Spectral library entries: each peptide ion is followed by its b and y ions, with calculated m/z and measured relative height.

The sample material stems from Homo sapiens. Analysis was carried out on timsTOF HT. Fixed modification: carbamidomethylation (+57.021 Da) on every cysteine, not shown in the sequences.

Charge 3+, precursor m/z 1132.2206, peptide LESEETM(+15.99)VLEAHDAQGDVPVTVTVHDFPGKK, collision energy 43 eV
pic 576.350 intensité 0.25 [y5]
pic 588.251 intensité 0.52 [b5]
pic 712.898 intensité 0.70 [y13²⁺]
pic 762.433 intensité 0.28 [y14²⁺]
pic 828.436 intensité 0.82 [y7]
pic 836.334 intensité 0.28 [b7]
pic 848.457 intensité 0.32 [y16²⁺]
pic 927.505 intensité 0.25 [y8]
pic 935.403 intensité 0.45 [b8]
pic 936.402 intensité 1.00 [b17²⁺]
pic 1005.518 intensité 0.30 [y19²⁺]
pic 1109.566 intensité 0.42 [y21²⁺]
pic 1134.521 intensité 0.86 [b21²⁺]
pic 1177.529 intensité 0.50 [b10]
pic 1352.642 intensité 0.47 [b25²⁺]
pic 1353.681 intensité 0.42 [y25²⁺]
pic 1410.156 intensité 0.44 [b26²⁺]

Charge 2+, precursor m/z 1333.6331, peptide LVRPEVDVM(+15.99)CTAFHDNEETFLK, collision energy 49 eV
pic 369.261 intensité 0.23 [b3]
pic 407.265 intensité 0.53 [y3]
pic 508.313 intensité 0.34 [y4]
pic 595.356 intensité 0.17 [b5]
pic 637.356 intensité 0.39 [y5]
pic 766.398 intensité 0.16 [y6]
pic 809.452 intensité 1.00 [b7]
pic 880.441 intensité 0.54 [y7]
pic 908.520 intensité 0.19 [b8]

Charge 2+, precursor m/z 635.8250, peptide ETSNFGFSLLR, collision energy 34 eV
pic 231.098 intensité 0.24 [b2]
pic 288.203 intensité 0.34 [y2]
pic 401.287 intensité 0.32 [y3]
pic 432.173 intensité 0.12 [b4]
pic 488.319 intensité 0.43 [y4]
pic 579.241 intensité 0.26 [b5]
pic 635.388 intensité 0.41 [y5]
pic 692.409 intensité 1.00 [y6]
pic 783.331 intensité 0.27 [b7]
pic 839.477 intensité 0.38 [y7]
pic 953.520 intensité 0.71 [y8]
pic 1040.552 intensité 0.36 [y9]
pic 1141.600 intensité 0.26 [y10]

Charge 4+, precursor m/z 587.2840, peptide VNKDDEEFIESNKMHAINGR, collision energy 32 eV
pic 346.183 intensité 0.41 [y3]
pic 415.680 intensité 0.71 [b7²⁺]
pic 459.267 intensité 0.34 [y4]
pic 463.753 intensité 0.46 [y8²⁺]
pic 520.775 intensité 0.45 [y9²⁺]
pic 530.305 intensité 0.54 [y5]
pic 564.291 intensité 0.55 [y10²⁺]
pic 572.267 intensité 0.24 [b5]
pic 628.812 intensité 0.71 [y11²⁺]
pic 667.363 intensité 0.68 [y6]
pic 685.354 intensité 1.00 [y12²⁺]
pic 758.888 intensité 0.31 [y13²⁺]
pic 798.404 intensité 0.52 [y7]
pic 823.409 intensité 0.32 [y14²⁺]
pic 830.353 intensité 0.56 [b7]
pic 840.383 intensité 0.35 [b14²⁺]
pic 887.931 intensité 0.36 [y15²⁺]
pic 926.499 intensité 0.43 [y8]
pic 977.421 intensité 0.48 [b8]
pic 1002.958 intensité 0.58 [y17²⁺]
pic 1127.574 intensité 0.60 [y10]

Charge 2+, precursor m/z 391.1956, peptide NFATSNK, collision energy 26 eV
pic 261.156 intensité 0.34 [y2]
pic 262.119 intensité 0.61 [b2]
pic 333.156 intensité 0.58 [b3]
pic 348.188 intensité 1.00 [y3]
pic 449.235 intensité 0.52 [y4]
pic 520.273 intensité 0.67 [y5]
pic 521.235 intensité 0.36 [b5]
pic 667.341 intensité 0.48 [y6]

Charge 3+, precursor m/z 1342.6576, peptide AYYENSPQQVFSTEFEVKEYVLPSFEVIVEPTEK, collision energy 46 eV
pic 398.171 intensité 0.37 [b3]
pic 474.256 intensité 0.50 [y4]
pic 527.214 intensité 0.68 [b4]
pic 603.298 intensité 0.51 [y5]
pic 641.257 intensité 0.73 [b5]
pic 687.861 intensité 0.98 [y12²⁺]
pic 702.367 intensité 1.00 [y6]
pic 728.289 intensité 0.60 [b6]
pic 815.451 intensité 0.62 [y7]
pic 825.341 intensité 0.82 [b7]
pic 914.519 intensité 0.40 [y8]
pic 1004.038 intensité 0.39 [y17²⁺]
pic 1081.458 intensité 0.85 [b9]
pic 1139.021 intensité 0.94 [b19²⁺]
pic 1180.527 intensité 0.29 [b10]
pic 1220.553 intensité 0.40 [b20²⁺]
pic 1270.087 intensité 0.49 [b21²⁺]
pic 1306.673 intensité 0.39 [y22²⁺]
pic 1326.629 intensité 0.58 [b22²⁺]
pic 1350.189 intensité 0.64 [y23²⁺]
pic 1374.715 intensité 0.57 [y12]
pic 1418.671 intensité 0.65 [b24²⁺]
pic 1423.723 intensité 0.76 [y24²⁺]
pic 1487.799 intensité 0.39 [y13]
pic 1515.675 intensité 0.55 [b13]

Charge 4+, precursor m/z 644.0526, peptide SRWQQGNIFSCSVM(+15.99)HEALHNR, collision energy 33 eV
pic 289.162 intensité 0.09 [y2]
pic 343.672 intensité 0.34 [b5²⁺]
pic 372.183 intensité 0.40 [b6²⁺]
pic 426.221 intensité 0.23 [y3]
pic 429.204 intensité 0.15 [b7²⁺]
pic 430.220 intensité 0.26 [b3]
pic 438.725 intensité 0.30 [y7²⁺]
pic 485.746 intensité 0.21 [b8²⁺]
pic 512.243 intensité 0.23 [y8²⁺]
pic 539.305 intensité 0.26 [y4]
pic 558.278 intensité 0.37 [b4]
pic 559.281 intensité 0.30 [b9²⁺]
pic 561.777 intensité 0.44 [y9²⁺]
pic 605.293 intensité 0.30 [y10²⁺]
pic 610.342 intensité 0.24 [y5]
pic 685.309 intensité 0.57 [y11²⁺]
pic 686.337 intensité 0.46 [b5]
pic 726.328 intensité 0.12 [b12²⁺]
pic 728.825 intensité 0.99 [y12²⁺]
pic 739.385 intensité 0.37 [y6]
pic 743.358 intensité 0.50 [b6]
pic 802.359 intensité 1.00 [y13²⁺]
pic 857.401 intensité 0.67 [b7]
pic 858.901 intensité 0.25 [y14²⁺]
pic 876.443 intensité 0.30 [y7]
pic 915.922 intensité 0.19 [y15²⁺]
pic 944.433 intensité 0.19 [y16²⁺]
pic 970.485 intensité 0.44 [b8]
pic 1008.462 intensité 0.18 [y17²⁺]
pic 1023.479 intensité 0.08 [y8]
pic 1117.554 intensité 0.13 [b9]
pic 1122.547 intensité 0.17 [y9]
pic 1204.586 intensité 0.10 [b10]

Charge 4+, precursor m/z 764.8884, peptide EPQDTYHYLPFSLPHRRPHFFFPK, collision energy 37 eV
pic 244.166 intensité 1.00 [y2]
pic 436.183 intensité 0.75 [b7²⁺]
pic 517.714 intensité 0.72 [b8²⁺]
pic 571.236 intensité 0.54 [b5]
pic 685.371 intensité 0.40 [y5]
pic 734.299 intensité 0.54 [b6]
pic 833.460 intensité 0.39 [y13²⁺]
pic 906.994 intensité 0.40 [y14²⁺]
pic 919.482 intensité 0.29 [y7]
pic 955.520 intensité 0.79 [y15²⁺]
pic 1012.062 intensité 0.32 [y16²⁺]
pic 1093.594 intensité 0.50 [y17²⁺]
pic 1162.124 intensité 0.34 [y18²⁺]

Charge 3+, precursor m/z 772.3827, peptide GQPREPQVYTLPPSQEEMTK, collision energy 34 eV
pic 446.735 intensité 0.37 [b8²⁺]
pic 523.745 intensité 1.00 [y9²⁺]
pic 528.267 intensité 0.28 [b9²⁺]
pic 578.791 intensité 0.22 [b10²⁺]
pic 580.287 intensité 0.30 [y10²⁺]
pic 635.333 intensité 0.37 [b11²⁺]
pic 665.337 intensité 0.16 [b6]
pic 765.345 intensité 0.20 [y6]
pic 793.395 intensité 0.20 [b7]
pic 852.377 intensité 0.36 [y7]
pic 892.464 intensité 0.24 [b8]
pic 949.430 intensité 0.25 [y8]
pic 1046.482 intensité 0.39 [y9]
pic 1055.527 intensité 0.20 [b9]
pic 1159.566 intensité 0.20 [y10]
pic 1260.614 intensité 0.16 [y11]
pic 1269.659 intensité 0.22 [b11]

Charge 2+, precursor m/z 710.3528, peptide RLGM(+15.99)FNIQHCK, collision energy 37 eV
pic 307.143 intensité 0.53 [y2]
pic 444.202 intensité 0.41 [y3]
pic 572.261 intensité 0.43 [y4]
pic 685.345 intensité 1.00 [y5]
pic 735.361 intensité 0.52 [b6]
pic 848.445 intensité 0.30 [b7]
pic 976.503 intensité 0.38 [b8]

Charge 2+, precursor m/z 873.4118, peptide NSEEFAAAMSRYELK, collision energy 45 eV
pic 331.125 intensité 1.00 [b3]
pic 460.167 intensité 0.58 [b4]
pic 678.273 intensité 0.81 [b6]
pic 795.436 intensité 0.60 [y6]
pic 820.347 intensité 0.87 [b8]
pic 997.514 intensité 0.70 [y8]
pic 1068.551 intensité 0.44 [y9]
pic 1139.588 intensité 0.60 [y10]
pic 1486.627 intensité 0.31 [b13]